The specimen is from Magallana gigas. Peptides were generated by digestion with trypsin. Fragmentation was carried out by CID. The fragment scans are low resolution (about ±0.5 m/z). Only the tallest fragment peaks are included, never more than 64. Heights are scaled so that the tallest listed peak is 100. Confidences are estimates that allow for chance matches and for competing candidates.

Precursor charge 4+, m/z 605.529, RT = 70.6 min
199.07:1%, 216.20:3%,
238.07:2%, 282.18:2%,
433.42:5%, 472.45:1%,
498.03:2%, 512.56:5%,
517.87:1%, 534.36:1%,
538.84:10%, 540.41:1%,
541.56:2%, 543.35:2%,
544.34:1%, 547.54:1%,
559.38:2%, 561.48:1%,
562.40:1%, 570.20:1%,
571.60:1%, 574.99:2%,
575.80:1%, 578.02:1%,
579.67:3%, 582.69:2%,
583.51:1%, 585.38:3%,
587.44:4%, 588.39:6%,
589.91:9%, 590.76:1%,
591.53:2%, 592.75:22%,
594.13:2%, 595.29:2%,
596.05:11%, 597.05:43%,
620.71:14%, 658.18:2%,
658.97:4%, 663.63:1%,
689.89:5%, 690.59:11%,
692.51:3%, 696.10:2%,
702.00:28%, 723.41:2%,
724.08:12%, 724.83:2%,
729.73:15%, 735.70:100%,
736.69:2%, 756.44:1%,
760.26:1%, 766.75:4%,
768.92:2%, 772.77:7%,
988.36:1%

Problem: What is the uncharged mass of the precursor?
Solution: 2418.087 Da; that is (m/z − 1.00728) times 4.

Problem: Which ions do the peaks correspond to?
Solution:
- b2, 216.20
- y6 2+, 433.42
- y7 2+, 498.03
- y14 3+, 620.71
- y15 3+, 658.97
- y10 2+, 692.51
- y16 3+, 702.00
- y17-H2O 3+ or y17-NH3 3+, 729.73
- y17 3+, 735.70
- b13-H2O 2+, 768.92

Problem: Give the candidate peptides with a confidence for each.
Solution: SQTEDIAYKEMEEFWDKNR
How sure: secure

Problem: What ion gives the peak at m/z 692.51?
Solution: Peak m/z 692.51 -> y10 2+: the last 10 residues (EMEEFWDKNR), charge 2+.

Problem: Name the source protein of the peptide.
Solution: Succinate dehydrogenase cytochrome b560 subunit, mitochondrial (A0A8W8LDZ1), residues 41 to 59; it is shared, with other genes numbering 1.

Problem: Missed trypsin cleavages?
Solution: The count is 2, after K9 and K17.

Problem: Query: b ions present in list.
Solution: b2.